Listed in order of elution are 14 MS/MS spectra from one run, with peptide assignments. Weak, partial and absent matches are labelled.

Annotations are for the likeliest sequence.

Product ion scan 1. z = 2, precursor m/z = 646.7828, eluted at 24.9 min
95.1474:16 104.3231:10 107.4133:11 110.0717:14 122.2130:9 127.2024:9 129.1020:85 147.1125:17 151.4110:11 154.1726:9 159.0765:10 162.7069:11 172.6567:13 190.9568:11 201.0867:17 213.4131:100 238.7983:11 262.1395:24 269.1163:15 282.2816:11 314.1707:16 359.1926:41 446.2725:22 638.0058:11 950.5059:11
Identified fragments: 129.1020 (y1-H2O), 147.1125 (y1), 262.1395 (y2), 359.1926 (y3)
Peptide matches:
* KNEVC[Carbamidomethyl]GMDPDK: 80%

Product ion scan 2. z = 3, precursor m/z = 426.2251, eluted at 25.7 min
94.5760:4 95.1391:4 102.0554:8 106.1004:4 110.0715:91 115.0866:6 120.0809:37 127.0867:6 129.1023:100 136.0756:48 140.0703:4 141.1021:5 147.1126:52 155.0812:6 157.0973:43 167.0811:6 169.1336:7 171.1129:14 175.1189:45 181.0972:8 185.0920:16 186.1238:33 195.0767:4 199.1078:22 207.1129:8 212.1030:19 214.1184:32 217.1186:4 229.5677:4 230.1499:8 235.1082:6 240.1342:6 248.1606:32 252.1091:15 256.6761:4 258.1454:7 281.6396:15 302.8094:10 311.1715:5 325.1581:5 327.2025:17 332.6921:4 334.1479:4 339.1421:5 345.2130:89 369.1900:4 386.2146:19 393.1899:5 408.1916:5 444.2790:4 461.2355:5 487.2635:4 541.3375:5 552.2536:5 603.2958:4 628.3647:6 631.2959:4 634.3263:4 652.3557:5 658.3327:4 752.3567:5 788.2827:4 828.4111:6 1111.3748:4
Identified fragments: 110.0715 (Imm-H), 129.1023 (y1-H2O), 147.1126 (y1), 157.0973 (a2), 167.0811 (b2-H2O), 185.0920 (b2), 230.1499 (y2-H2O), 248.1606 (y2), 311.1715 (internal PNV), 325.1581 (b6^2), 327.2025 (y3-H2O), 339.1421 (internal NHS), 345.2130 (y3), 408.1916 (b8-H2O^2), 444.2790 (y4), 541.3375 (y5), 628.3647 (y6), 631.2959 (b6-H2O)
Peptide matches:
* SPNVNHSPVPTK: 99%
Elemental formula: C55H89N17O18
Precursor error: -2.9 ppm
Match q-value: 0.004

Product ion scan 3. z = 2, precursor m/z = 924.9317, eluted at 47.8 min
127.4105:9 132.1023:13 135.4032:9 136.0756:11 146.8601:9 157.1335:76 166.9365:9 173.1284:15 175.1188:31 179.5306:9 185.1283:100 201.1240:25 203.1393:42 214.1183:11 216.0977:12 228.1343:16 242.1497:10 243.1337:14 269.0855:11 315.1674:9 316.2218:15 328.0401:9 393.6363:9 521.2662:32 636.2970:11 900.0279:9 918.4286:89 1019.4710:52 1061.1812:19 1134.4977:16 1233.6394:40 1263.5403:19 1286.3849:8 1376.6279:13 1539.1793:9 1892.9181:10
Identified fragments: 175.1188 (y1), 315.1674 (internal SLN), 521.2662 (y5), 636.2970 (y6), 918.4286 (y9), 1019.4710 (y10), 1134.4977 (y11), 1263.5403 (y12), 1376.6279 (y13)
Peptide matches:
* ASSLNLEDTPANDSSATR: 90%
Elemental formula: C73H121N23O33
Precursor error: -0.5 ppm
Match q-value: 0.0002

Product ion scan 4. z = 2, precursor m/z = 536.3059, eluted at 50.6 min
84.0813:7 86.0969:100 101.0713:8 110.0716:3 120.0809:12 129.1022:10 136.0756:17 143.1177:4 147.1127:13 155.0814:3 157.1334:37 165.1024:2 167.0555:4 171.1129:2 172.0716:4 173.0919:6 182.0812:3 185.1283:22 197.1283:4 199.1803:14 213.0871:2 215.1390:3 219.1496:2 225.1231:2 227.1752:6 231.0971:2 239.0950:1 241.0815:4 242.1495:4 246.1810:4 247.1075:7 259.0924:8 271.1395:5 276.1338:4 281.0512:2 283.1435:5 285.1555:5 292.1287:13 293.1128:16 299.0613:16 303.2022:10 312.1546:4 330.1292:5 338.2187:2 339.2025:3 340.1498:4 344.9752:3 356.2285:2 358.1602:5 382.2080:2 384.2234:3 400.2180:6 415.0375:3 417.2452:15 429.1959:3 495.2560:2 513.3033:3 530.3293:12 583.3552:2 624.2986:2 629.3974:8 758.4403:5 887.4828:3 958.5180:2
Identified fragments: 84.0813 (Imm-K-NH3), 86.0969 (Imm-L/I), 129.1022 (y1-H2O), 147.1127 (y1), 157.1334 (a2), 172.0716 (internal NG), 185.1283 (b2), 231.0971 (internal EE-CO), 241.0815 (internal EE-H2O), 246.1810 (y2), 259.0924 (internal EE), 271.1395 (internal NGV), 285.1555 (internal LNG), 303.2022 (y3), 330.1292 (internal AEE), 340.1498 (internal EEV-H2O), 358.1602 (internal EEV), 384.2234 (internal VLNG), 400.2180 (y4-NH3), 417.2452 (y4), 429.1959 (internal AEEV), 513.3033 (y5-NH3), 530.3293 (y5), 629.3974 (y6), 758.4403 (y7), 887.4828 (y8), 958.5180 (y9)
Peptide matches:
* LAEEVLNGVK: 99%
Elemental formula: C47H82N12O16
Precursor error: +0.1 ppm
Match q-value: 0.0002

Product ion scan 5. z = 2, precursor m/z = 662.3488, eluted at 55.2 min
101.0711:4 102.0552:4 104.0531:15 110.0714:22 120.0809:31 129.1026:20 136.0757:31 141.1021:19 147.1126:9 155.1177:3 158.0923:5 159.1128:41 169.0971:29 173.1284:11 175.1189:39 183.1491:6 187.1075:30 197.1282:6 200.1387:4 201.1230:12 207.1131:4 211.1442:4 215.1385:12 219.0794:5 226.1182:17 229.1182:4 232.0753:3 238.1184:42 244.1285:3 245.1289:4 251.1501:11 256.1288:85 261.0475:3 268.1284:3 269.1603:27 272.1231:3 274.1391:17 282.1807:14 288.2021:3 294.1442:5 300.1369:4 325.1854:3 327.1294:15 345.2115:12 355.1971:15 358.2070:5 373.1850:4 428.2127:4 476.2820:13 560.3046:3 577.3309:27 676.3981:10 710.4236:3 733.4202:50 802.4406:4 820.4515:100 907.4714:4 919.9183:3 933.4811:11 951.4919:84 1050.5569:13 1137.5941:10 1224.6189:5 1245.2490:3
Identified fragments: 104.0531 (Imm-M), 158.0923 (y1-NH3), 159.1128 (a2), 169.0971 (b2-H2O), 173.1284 (internal VT-CO), 175.1189 (y1), 187.1075 (b2), 201.1230 (internal VT), 219.0794 (internal MS), 226.1182 (internal SGV-H2O), 244.1285 (internal SGV), 256.1288 (b3-H2O), 274.1391 (b3), 288.2021 (y2), 355.1971 (b4-H2O), 358.2070 (y3-NH3), 476.2820 (y4), 560.3046 (y5-NH3), 577.3309 (y5), 676.3981 (y6), 733.4202 (y7), 802.4406 (y8-H2O), 820.4515 (y8), 933.4811 (y9-H2O), 951.4919 (y9), 1050.5569 (y10), 1137.5941 (y11), 1224.6189 (y12)
Peptide matches:
* VSSVMSGVTTSLR: 99%
Elemental formula: C54H98N16O20S
Precursor error: -2.5 ppm
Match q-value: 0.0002

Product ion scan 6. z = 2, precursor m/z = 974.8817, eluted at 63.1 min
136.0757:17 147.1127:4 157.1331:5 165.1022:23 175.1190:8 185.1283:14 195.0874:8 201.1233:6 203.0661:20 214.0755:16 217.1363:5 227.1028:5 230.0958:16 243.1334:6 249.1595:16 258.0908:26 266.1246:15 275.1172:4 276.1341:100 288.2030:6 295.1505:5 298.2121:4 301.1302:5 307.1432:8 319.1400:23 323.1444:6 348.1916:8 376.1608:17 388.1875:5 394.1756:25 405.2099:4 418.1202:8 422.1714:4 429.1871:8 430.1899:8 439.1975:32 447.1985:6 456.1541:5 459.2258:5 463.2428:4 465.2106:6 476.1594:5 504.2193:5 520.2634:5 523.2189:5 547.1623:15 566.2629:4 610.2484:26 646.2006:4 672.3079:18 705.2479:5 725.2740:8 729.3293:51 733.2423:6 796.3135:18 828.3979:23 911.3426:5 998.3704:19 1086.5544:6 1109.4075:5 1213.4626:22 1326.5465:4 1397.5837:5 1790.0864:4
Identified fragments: 136.0757 (Imm-Y), 203.0661 (b2), 266.1246 (internal AGH), 301.1302 (y2-H2O), 319.1400 (y2), 323.1444 (internal GAGH), 376.1608 (y3), 418.1202 (internal PC[Carbamidomethyl]C[Carbamidomethyl]), 429.1871 (y4-H2O), 447.1985 (y4), 476.1594 (internal C[Carbamidomethyl]EW), 504.2193 (y5), 547.1623 (internal EPC[Carbamidomethyl]C[Carbamidomethyl]), 672.3079 (y7), 729.3293 (y8), 733.2423 (internal PC[Carbamidomethyl]C[Carbamidomethyl]EW), 828.3979 (y9)
Peptide matches:
* SDGEPC[Carbamidomethyl]C[Carbamidomethyl]EWVGPAGAGHY: 90%
Elemental formula: C82H113N23O29S2
Precursor error: -1.4 ppm
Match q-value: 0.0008

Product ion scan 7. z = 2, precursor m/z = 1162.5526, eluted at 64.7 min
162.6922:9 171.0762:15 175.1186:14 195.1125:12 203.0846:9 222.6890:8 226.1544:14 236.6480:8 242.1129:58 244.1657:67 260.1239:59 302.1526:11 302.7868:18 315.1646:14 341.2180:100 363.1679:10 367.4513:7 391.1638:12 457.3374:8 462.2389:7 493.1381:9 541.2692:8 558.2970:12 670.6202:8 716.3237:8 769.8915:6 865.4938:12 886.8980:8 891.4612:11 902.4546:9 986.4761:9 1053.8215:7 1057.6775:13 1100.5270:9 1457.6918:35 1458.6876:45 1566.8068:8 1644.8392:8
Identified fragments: 171.0762 (b2-H2O), 195.1125 (internal PP), 203.0846 (internal AM), 226.1544 (y2-H2O), 242.1129 (b3-H2O), 244.1657 (y2), 260.1239 (b3), 302.1526 (internal AMV), 341.2180 (y3), 363.1679 (a4), 391.1638 (b4)
Peptide matches:
* STAMVLC[Carbamidomethyl]GSNDDKVEFVEPPK at M+1: 60%

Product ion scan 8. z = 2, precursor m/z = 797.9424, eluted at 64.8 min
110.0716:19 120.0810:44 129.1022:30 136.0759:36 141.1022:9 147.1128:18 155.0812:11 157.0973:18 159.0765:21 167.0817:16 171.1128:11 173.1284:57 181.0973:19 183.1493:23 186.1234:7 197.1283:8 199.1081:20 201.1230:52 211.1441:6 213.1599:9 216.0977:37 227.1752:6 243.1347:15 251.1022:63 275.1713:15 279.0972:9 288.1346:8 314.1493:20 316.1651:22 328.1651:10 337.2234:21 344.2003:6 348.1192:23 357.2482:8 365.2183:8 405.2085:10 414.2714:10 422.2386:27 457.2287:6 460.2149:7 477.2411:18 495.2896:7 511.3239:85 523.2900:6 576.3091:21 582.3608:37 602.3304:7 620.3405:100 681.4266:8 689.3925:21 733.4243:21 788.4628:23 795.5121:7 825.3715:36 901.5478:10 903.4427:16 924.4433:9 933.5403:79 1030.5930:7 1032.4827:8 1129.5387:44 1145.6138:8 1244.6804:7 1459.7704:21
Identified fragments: 129.1022 (y1-H2O), 147.1128 (y1), 159.0765 (b2), 357.2482 (y3), 414.2714 (y4), 511.3239 (y5), 582.3608 (y6), 681.4266 (y7)
Peptide matches:
* SASEAQNILVAPGPIK: 90%
Elemental formula: C70H119N19O23
Precursor error: -1.5 ppm
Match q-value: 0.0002

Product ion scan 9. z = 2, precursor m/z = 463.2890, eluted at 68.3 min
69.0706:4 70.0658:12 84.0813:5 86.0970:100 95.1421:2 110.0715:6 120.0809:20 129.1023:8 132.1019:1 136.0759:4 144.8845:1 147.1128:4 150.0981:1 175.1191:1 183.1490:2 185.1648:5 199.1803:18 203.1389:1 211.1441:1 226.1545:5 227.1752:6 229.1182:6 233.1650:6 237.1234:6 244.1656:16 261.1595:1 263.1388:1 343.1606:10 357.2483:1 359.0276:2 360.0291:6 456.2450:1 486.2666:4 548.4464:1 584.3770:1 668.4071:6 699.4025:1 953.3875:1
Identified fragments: 70.0658 (Imm-P), 84.0813 (Imm-K-NH3), 86.0970 (Imm-L/I), 129.1023 (y1-H2O), 147.1128 (y1), 183.1490 (internal LP-CO), 199.1803 (a2), 211.1441 (internal LP), 226.1545 (y2-H2O), 227.1752 (b2), 229.1182 (internal LD), 244.1656 (y2), 343.1606 (internal DLN), 357.2483 (y3), 456.2450 (internal LDLN), 584.3770 (y5), 699.4025 (y6)
Peptide matches:
* ILDLNLPK: 80%

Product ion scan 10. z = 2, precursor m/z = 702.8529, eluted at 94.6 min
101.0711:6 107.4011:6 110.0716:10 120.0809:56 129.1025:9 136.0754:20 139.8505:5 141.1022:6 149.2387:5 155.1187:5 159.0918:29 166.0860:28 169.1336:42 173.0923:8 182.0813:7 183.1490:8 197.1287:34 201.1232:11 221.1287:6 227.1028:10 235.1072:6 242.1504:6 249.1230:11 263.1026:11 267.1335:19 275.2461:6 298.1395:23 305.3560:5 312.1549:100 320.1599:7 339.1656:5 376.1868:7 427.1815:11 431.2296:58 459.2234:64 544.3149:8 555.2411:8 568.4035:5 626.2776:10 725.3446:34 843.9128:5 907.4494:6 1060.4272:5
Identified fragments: 101.0711 (Imm-Q), 120.0809 (Imm-F), 141.1022 (a2), 166.0860 (y1), 249.1230 (y2-H2O), 267.1335 (y2), 298.1395 (b3), 320.1599 (y3-H2O), 427.1815 (internal PEAE), 555.2411 (internal PEAEQ), 626.2776 (b6), 725.3446 (b7), 907.4494 (b9-H2O)
Peptide matches:
* APEAEQVLSAAATF: 90%
Elemental formula: C62H97N15O22
Precursor error: -1.4 ppm
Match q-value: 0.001

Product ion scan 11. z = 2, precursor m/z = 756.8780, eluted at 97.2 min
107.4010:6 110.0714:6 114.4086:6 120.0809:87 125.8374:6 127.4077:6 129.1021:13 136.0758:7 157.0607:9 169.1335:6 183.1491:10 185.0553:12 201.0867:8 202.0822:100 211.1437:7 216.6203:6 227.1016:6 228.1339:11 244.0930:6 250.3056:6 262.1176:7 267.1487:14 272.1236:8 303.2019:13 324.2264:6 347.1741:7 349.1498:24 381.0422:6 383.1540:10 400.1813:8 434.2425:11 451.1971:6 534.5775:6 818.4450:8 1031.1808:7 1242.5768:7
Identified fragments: 120.0809 (Imm-F), 129.1021 (y1-H2O), 185.0553 (b2-NH3), 201.0867 (internal AE), 202.0822 (b2), 262.1176 (internal NF), 272.1236 (internal AEA), 303.2019 (y3), 349.1498 (b3), 400.1813 (internal AQAE), 434.2425 (y4), 818.4450 (y8)
Peptide matches:
* SNFFAQAEALMVGK: 90%
Elemental formula: C68H105N17O20S
Precursor error: -1.9 ppm
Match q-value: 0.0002

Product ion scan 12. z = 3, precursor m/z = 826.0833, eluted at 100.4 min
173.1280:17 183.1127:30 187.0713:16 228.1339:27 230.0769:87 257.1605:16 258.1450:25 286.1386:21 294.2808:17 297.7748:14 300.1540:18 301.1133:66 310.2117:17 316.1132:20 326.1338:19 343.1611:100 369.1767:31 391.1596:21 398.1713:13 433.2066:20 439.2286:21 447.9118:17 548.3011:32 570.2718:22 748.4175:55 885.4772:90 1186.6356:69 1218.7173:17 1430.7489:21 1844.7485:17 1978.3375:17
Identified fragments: 187.0713 (internal DA), 228.1339 (b2), 230.0769 (internal ND), 257.1605 (y2-H2O), 258.1450 (y2-NH3), 300.1540 (internal GIE), 301.1133 (internal NDA), 316.1132 (internal EEG), 326.1338 (b3-NH3), 343.1611 (b3), 391.1596 (internal DAFG), 433.2066 (internal MTTV), 439.2286 (internal TTVH), 548.3011 (y5), 748.4175 (y7), 885.4772 (y8), 1186.6356 (y11), 1430.7489 (y13)
Peptide matches:
* INDAFGIEEGLMTTVHSLTATQK: 90%
Elemental formula: C107H174N28O37S
Precursor error: -1.4 ppm
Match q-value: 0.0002

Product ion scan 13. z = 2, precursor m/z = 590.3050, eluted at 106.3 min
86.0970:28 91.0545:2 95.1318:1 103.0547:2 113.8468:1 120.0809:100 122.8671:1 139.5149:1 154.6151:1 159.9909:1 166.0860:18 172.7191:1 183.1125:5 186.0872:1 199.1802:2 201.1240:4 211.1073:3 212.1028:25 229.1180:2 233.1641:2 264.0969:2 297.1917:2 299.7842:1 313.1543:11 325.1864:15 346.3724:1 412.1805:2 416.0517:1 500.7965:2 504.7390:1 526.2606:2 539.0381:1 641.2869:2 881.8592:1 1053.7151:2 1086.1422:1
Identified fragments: 86.0970 (Imm-L/I), 120.0809 (Imm-F), 166.0860 (y1), 201.1240 (a2), 211.1073 (b2-H2O), 212.1028 (internal NP), 229.1180 (b2), 313.1543 (y2), 325.1864 (internal PNI), 412.1805 (b4-H2O), 641.2869 (b6)
Peptide matches:
* EVSNPNIIFF: 65%

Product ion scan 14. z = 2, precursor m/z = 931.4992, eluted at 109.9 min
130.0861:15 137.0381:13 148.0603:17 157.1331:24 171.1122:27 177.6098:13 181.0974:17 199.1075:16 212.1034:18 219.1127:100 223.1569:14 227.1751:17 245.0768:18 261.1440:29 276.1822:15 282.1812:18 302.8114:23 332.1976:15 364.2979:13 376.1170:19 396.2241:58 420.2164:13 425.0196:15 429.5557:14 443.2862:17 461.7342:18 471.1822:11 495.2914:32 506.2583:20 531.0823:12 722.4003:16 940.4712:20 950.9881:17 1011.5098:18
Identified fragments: 148.0603 (y1), 219.1127 (b2), 261.1440 (y2), 282.1812 (internal AIP), 332.1976 (b3), 396.2241 (internal PAIN), 495.2914 (internal PAINV)
Peptide matches:
* FAIPAINVTSSSTAVAALE: 60%

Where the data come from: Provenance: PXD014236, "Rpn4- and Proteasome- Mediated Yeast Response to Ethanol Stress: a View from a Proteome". Taxonomy: Saccharomyces cerevisiae. Recorded for this sample: medium: YPD. enzyme=trypsin. The mass spectrometer used for acquisition was Q Exactive HF.